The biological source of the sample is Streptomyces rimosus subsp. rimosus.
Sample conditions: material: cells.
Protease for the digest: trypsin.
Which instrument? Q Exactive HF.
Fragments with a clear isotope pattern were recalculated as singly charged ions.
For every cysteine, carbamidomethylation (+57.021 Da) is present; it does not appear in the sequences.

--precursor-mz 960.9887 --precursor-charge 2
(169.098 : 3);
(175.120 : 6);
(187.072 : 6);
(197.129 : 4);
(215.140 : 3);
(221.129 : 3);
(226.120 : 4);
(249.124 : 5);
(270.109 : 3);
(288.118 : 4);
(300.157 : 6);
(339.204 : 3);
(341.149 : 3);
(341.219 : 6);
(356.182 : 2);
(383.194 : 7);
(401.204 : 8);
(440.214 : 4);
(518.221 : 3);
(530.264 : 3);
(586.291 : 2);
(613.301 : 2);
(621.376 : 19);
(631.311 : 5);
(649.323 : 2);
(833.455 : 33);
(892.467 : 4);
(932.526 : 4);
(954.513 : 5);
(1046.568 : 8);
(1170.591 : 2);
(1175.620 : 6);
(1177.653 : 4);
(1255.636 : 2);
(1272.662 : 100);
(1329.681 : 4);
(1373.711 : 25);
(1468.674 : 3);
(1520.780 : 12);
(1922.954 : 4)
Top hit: GELTFTPENVPDYGILR
Posterior probability: 99%
Also possible: n/a
PTMs: none
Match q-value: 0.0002
Species: Streptomyces rimosus
Order not fixed by the main ion series: G1-E2, P11-D12, Y13-L16
Identified fragments:
175.120: y1
187.072: b2
197.129: internal VP
215.140: internal LT
221.129: internal TF-CO
249.124: internal TF
300.157: b3
341.149: internal PEN
383.194: b4-H2O
401.204: b4
440.214: internal PENV
530.264: b5-H2O
621.376: y5
631.311: b6-H2O
649.323: b6
833.455: y7
932.526: y8
1046.568: y9
1175.620: y10
1255.636: y11-NH3
1272.662: y11
1373.711: y12
1520.780: y13